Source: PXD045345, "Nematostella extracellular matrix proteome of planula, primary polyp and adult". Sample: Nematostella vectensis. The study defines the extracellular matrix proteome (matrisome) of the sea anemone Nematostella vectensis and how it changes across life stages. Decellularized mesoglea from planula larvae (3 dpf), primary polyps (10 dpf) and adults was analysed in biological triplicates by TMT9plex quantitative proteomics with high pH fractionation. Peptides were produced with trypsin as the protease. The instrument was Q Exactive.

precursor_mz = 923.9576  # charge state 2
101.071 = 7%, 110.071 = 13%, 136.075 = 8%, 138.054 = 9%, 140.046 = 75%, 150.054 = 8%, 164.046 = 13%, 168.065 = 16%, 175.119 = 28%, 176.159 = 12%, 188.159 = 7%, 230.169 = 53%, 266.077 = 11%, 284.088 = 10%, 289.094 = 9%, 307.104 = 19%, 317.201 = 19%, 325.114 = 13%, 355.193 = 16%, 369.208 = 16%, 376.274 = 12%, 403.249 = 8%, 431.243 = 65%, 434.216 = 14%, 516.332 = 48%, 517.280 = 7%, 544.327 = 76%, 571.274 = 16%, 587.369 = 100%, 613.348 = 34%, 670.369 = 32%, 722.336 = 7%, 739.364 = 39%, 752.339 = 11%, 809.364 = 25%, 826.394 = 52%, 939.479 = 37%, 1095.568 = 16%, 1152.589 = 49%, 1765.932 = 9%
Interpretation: (tmt)-SNIC(triox)GGVISPAHC(cam)VR [very likely]
Modified residues: a TMT 6/10/11-plex tag on the N-terminus, trioxidation on C4 and carbamidomethylation on C13; Formula: C72[13C]4H128N23[15N]O25S2; Calculated mass: 1845.9028 Da; Cleavages seen: 12 of 14; Source protein: Protein Class8-like (P0DQR8); Location: 44-58; Organism: Nematostella vectensis; Precursor neutral mass: 1845.901 Da; Order not fixed by the main ion series: P10-A11, C13-V14
Assigned peaks: 110.071 -> imm H, 175.119 -> y1, 230.169 -> tag ion, 317.201 -> b1, 403.249 -> a2, 431.243 -> b2, 434.216 -> y3, 516.332 -> a3, 544.327 -> b3, 571.274 -> y4, 722.336 -> y6-NH3, 739.364 -> y6, 752.339 -> b5, 809.364 -> b6, 826.394 -> y7, 939.479 -> y8, 1095.568 -> y10, 1152.589 -> y11